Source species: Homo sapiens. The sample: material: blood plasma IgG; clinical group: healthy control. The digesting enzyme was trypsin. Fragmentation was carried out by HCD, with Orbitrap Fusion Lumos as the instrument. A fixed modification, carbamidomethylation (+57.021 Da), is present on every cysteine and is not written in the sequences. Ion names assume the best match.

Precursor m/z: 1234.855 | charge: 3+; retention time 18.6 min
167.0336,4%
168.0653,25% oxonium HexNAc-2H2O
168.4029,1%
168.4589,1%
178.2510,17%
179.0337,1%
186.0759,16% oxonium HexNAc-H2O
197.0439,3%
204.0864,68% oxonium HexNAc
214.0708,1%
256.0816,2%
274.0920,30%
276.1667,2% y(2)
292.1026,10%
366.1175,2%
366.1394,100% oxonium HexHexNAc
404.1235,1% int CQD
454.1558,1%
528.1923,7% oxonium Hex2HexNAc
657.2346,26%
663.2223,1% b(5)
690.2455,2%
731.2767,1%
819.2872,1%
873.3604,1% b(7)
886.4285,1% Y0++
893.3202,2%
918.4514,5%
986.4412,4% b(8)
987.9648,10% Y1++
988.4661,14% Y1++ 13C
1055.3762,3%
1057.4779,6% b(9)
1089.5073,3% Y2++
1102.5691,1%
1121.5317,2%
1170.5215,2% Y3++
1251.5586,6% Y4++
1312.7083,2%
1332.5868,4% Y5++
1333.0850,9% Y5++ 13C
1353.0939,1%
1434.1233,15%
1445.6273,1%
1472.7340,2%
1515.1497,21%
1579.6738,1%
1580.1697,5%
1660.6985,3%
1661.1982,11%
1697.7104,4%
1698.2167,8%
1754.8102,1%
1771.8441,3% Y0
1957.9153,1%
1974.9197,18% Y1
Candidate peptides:
#1 VCQDCPLLAPLNDTR plus an N-glycan near 1931 Da; its composition is open | 0.90